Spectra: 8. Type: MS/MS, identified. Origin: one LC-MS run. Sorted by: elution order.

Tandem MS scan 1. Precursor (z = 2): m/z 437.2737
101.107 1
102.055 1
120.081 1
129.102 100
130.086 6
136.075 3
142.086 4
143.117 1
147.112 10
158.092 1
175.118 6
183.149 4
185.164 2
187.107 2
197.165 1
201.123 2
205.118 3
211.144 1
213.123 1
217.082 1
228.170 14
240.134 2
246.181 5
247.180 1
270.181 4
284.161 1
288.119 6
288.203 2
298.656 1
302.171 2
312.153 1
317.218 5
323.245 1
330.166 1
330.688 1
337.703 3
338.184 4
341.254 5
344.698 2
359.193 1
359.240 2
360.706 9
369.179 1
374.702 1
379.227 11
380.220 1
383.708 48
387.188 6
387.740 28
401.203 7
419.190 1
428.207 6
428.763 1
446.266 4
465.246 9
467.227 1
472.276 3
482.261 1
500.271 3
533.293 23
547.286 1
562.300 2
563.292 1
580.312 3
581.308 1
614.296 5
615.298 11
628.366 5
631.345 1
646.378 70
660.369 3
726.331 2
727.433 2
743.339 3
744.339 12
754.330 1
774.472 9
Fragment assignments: 101.107 [immonium K], 102.055 [immonium E], 129.102 [y1-H2O], 130.086 [y1-NH3], 147.112 [y1], 211.144 [b2-NH3], 228.170 [b2], 246.181 [y2], 288.119 [internal SEA], 312.153 [internal ISE-H2O], 317.218 [y3], 323.245 [b3-H2O], 330.166 [internal ISE], 341.254 [b3], 379.227 [y7-NH3++], 387.188 [internal SEAV], 387.740 [y7++], 401.203 [internal ISEA], 428.763 [p-NH3++], 533.293 [y5], 628.366 [b6], 646.378 [y6], 727.433 [b7], 774.472 [y7]
Assignment: VKISEAVK
Posterior probability: 99%
Could also be: none in contention
Modifications: none

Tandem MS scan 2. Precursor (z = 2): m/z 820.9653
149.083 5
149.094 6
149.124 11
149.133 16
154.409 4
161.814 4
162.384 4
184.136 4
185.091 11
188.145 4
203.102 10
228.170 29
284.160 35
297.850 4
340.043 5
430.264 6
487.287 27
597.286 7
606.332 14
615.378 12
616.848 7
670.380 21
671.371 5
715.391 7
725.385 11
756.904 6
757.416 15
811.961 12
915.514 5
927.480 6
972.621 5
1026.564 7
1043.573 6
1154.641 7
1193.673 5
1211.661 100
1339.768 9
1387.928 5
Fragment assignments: 185.091 [b2-H2O], 203.102 [b2], 228.170 [internal VK], 284.160 [b3-H2O], 430.264 [b4], 487.287 [y5], 597.286 [internal PAEEAV], 606.332 [y12++], 615.378 [y6], 670.380 [y13++], 811.961 [p-H2O++], 927.480 [b9], 1026.564 [b10], 1043.573 [y10], 1154.641 [b11], 1193.673 [y12-H2O], 1211.661 [y12], 1339.768 [y13]
Assignment: TTVKPAEEAVKPTAAK
Posterior probability: 90%
Could also be: none in contention
Modifications: none

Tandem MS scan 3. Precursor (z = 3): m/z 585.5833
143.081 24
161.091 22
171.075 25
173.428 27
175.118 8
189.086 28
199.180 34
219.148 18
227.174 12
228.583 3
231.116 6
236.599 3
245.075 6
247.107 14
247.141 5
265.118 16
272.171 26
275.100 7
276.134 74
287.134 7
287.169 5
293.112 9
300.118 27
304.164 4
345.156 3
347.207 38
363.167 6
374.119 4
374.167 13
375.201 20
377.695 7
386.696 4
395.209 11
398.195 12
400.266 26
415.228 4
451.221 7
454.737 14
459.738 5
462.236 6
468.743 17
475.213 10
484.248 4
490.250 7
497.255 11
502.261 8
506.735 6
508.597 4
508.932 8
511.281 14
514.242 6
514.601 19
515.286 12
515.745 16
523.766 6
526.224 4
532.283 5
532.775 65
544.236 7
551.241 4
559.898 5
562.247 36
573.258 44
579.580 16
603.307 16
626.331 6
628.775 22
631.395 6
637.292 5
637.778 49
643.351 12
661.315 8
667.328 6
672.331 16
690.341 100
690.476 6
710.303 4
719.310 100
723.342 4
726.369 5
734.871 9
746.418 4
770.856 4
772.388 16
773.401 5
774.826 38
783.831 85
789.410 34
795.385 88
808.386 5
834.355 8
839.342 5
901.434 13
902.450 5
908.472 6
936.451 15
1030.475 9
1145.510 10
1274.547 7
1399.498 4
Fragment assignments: 161.091 [a2], 171.075 [b2-H2O], 175.118 [y1], 189.086 [b2], 272.171 [y2], 300.118 [b3-H2O], 374.119 [internal EDE], 377.695 [y6-H2O++], 386.696 [y6++], 400.266 [y3], 451.221 [y7++], 506.735 [y8-H2O++], 515.286 [y4], 515.745 [y8++], 573.258 [y9++], 579.580 [p-H2O+++], 626.331 [y5-NH3], 628.775 [y10-H2O++], 637.778 [y10++], 643.351 [y5], 710.303 [y11-H2O++], 719.310 [y11++], 772.388 [y6], 774.826 [y12-H2O++], 783.831 [y12++], 834.355 [y13++], 901.434 [y7], 1030.475 [y8], 1145.510 [y9], 1274.547 [y10]
Assignment: STEYEDEEEQDKPR
Posterior probability: 99%
Could also be: none in contention
Modifications: none
Species: Enterocloster citroniae

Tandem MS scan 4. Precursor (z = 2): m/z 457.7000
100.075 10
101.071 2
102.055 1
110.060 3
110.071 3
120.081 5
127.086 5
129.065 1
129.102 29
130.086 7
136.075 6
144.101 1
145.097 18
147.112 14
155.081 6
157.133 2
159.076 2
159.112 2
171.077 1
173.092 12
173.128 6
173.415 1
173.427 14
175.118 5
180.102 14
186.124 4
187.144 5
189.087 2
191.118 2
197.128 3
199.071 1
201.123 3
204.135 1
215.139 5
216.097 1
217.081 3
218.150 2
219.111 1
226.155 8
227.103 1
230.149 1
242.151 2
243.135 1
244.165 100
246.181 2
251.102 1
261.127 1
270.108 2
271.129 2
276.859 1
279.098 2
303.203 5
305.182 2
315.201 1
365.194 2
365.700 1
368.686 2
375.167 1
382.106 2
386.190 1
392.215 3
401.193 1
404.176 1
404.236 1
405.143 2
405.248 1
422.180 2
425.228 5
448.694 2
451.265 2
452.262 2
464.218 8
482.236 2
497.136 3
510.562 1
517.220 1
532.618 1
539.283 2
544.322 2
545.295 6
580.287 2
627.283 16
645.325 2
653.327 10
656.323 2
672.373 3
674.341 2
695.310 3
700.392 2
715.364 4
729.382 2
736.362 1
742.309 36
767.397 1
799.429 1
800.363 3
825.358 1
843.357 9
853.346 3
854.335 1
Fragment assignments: 129.102 [y1-H2O], 130.086 [y1-NH3], 136.075 [immonium Y], 145.097 [a2], 147.112 [y1], 155.081 [b2-H2O], 173.092 [b2], 246.181 [y2], 270.108 [b3-H2O], 303.203 [y3], 382.106 [internal YC[+58.0055]G], 422.180 [y7++], 448.694 [p-H2O++], 464.218 [y4], 497.136 [internal DYC[+58.0055]G], 627.283 [y5], 742.309 [y6], 843.357 [y7]
Assignment: ATDYC[+58.0055]GVK
Posterior probability: 90%
Could also be: none in contention

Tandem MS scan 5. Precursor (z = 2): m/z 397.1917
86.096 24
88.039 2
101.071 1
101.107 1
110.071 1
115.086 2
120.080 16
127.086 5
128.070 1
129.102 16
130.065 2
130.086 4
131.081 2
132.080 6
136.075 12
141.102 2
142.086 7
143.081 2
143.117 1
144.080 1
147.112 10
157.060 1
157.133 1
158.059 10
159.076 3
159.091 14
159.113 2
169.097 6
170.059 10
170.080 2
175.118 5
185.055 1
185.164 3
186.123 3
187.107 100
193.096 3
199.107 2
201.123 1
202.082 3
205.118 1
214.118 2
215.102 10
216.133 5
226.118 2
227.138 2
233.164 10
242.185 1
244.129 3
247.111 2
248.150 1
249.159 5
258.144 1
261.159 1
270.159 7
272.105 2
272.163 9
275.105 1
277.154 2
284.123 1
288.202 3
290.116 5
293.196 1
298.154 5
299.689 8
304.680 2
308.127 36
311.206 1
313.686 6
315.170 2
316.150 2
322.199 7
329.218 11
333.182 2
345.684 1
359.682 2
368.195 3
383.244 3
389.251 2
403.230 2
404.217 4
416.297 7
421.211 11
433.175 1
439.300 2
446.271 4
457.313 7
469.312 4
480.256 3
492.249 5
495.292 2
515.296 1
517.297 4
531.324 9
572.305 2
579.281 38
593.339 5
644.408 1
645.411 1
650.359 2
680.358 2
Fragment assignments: 86.096 [immonium L/I], 88.039 [a1], 101.107 [immonium K], 129.102 [y1-H2O], 130.086 [y1-NH3], 131.081 [internal SA-CO], 147.112 [y1], 159.076 [internal SA], 187.107 [a2], 215.102 [b2], 247.111 [internal IC[+58.0055]-CO], 258.144 [internal VSA], 275.105 [internal IC[+58.0055]], 284.123 [b3-H2O], 290.116 [y2-H2O], 308.127 [y2], 421.211 [y3], 433.175 [internal SAIC[+58.0055]], 492.249 [y4], 579.281 [y5]
Assignment: DVSAIC[+58.0055]K
Posterior probability: 90%
Could also be: none in contention
Species: Enterocloster citroniae

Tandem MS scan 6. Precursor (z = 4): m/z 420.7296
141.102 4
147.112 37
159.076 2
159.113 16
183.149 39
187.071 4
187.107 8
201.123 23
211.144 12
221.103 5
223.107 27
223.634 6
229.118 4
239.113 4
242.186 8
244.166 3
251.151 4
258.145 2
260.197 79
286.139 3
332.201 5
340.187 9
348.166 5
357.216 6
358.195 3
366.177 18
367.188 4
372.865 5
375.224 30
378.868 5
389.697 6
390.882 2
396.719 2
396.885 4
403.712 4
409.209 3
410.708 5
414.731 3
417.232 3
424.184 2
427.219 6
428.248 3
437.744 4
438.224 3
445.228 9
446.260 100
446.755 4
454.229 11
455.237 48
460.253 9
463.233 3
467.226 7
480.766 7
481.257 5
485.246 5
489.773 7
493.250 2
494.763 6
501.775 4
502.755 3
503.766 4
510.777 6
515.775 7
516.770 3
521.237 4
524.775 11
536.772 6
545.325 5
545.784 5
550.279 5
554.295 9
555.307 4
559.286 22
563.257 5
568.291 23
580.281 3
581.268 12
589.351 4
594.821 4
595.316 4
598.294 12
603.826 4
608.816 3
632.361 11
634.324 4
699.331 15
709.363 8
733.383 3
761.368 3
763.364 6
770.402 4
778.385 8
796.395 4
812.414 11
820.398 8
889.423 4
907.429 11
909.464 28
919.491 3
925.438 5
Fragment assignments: 147.112 [y1], 159.076 [internal AD-CO], 159.113 [internal SV-CO], 183.149 [internal PI-CO], 187.071 [internal AD], 187.107 [internal SV], 201.123 [a2], 211.144 [internal PI], 221.103 [internal HT-H2O], 223.634 [y4++], 229.118 [b2], 239.113 [internal HT], 242.186 [y2-H2O], 251.151 [internal LH], 258.145 [internal SVA], 260.197 [y2], 286.139 [internal VAD], 340.187 [internal PIE], 348.166 [b3-H2O], 357.216 [y3-H2O], 358.195 [y3-NH3], 366.177 [b3], 375.224 [y3], 403.712 [b7++], 427.219 [internal PIES], 428.248 [y4-H2O], 437.744 [y8++], 446.260 [y4], 460.253 [b8++], 467.226 [b4], 524.775 [b9++], 545.325 [y5], 559.286 [b10-H2O++], 563.257 [b5-H2O], 568.291 [b10++], 581.268 [b5], 608.816 [b11-H2O++], 632.361 [y6], 709.363 [b6], 919.491 [b8]
Assignment: DLHTNKPIESVADLK
Posterior probability: 99%
Could also be: none in contention
Modifications: none

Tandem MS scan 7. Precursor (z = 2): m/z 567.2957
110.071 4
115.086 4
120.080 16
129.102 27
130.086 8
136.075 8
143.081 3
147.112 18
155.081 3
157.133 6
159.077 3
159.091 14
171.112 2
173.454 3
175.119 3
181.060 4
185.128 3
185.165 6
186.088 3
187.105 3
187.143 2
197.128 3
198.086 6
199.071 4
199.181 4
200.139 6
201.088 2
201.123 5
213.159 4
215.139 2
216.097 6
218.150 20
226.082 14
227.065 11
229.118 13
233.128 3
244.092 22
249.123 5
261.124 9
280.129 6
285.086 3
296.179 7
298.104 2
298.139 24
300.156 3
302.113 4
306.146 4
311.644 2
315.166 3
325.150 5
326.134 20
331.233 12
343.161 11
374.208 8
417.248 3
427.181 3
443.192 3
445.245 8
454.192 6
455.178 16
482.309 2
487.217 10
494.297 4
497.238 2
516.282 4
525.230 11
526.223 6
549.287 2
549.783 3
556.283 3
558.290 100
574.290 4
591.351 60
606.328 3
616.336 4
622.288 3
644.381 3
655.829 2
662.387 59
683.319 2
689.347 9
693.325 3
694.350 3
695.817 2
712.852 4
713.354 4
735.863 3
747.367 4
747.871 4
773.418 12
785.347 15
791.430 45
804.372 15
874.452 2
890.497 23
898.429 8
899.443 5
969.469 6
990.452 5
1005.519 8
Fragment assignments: 129.102 [y1-H2O], 130.086 [y1-NH3], 136.075 [immonium Y], 147.112 [y1], 157.133 [internal LA-CO], 185.128 [internal LA], 200.139 [y2-H2O], 201.088 [internal EA], 201.123 [y2-NH3], 216.097 [a2], 218.150 [y2], 226.082 [b2-H2O], 227.065 [b2-NH3], 229.118 [internal VE], 233.128 [internal PY-CO], 244.092 [b2], 261.124 [internal PY], 280.129 [internal EAP-H2O], 296.179 [y5++], 298.139 [internal EAP], 300.156 [internal VEA], 315.166 [a3], 325.150 [b3-H2O], 326.134 [b3-NH3], 331.233 [y3], 343.161 [b3], 374.208 [internal PYL], 445.245 [internal APYL], 454.192 [b4-H2O], 455.178 [b4-NH3], 494.297 [y4], 525.230 [b5-H2O], 558.290 [p-H2O++], 591.351 [y5], 622.288 [b6-H2O], 662.387 [y6], 773.418 [y7-H2O], 785.347 [b7-H2O], 791.430 [y7], 890.497 [y8], 898.429 [b8-H2O], 969.469 [b9-H2O], 1005.519 [y9]
Assignment: QDVEAPYLAK
Posterior probability: 99%
Could also be: none in contention
Modifications: none

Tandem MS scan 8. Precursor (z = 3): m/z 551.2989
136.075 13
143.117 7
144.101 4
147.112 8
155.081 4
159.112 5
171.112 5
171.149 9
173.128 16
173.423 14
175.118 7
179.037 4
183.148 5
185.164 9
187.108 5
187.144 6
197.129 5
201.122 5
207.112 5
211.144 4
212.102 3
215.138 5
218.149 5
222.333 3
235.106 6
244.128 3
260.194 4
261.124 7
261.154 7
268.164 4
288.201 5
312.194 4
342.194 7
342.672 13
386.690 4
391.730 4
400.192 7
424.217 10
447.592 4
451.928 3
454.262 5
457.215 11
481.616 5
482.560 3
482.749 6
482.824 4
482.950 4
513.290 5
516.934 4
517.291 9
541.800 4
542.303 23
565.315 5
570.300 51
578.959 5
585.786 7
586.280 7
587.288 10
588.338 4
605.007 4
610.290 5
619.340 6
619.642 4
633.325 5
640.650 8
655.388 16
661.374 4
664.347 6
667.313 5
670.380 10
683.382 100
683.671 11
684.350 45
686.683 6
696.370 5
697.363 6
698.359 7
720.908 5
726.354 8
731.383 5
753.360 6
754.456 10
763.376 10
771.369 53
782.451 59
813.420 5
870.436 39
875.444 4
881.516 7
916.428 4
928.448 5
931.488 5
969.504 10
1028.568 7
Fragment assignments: 136.075 [immonium Y], 143.117 [internal GL-CO], 147.112 [y1], 159.112 [internal VS-CO], 171.112 [internal GL], 187.108 [internal VS], 244.128 [y2-NH3], 261.124 [internal PY], 261.154 [y2], 342.194 [b7++], 342.672 [y5++], 391.730 [b8++], 400.192 [b4], 424.217 [y3], 457.215 [b5], 541.800 [y9++], 542.303 [a6], 570.300 [b6], 587.288 [y4], 655.388 [a7], 667.313 [y5-NH3], 683.382 [b7], 696.370 [b13++], 753.360 [y6-H2O], 754.456 [a8], 771.369 [y6], 782.451 [b8], 870.436 [y7], 881.516 [b9], 969.504 [y8]
Assignment: RGADGLLVVSPYYNK
Posterior probability: 99%
Could also be: none in contention
Modifications: none
Species: Enterocloster citroniae

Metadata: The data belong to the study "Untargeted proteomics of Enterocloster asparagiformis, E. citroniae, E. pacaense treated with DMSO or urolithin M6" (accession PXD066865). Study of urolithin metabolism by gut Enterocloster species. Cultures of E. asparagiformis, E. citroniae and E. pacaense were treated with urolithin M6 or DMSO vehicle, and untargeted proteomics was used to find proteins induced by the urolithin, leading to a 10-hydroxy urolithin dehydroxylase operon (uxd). Proteins were proteolysed with trypsin. The peptides were measured on Orbitrap Fusion.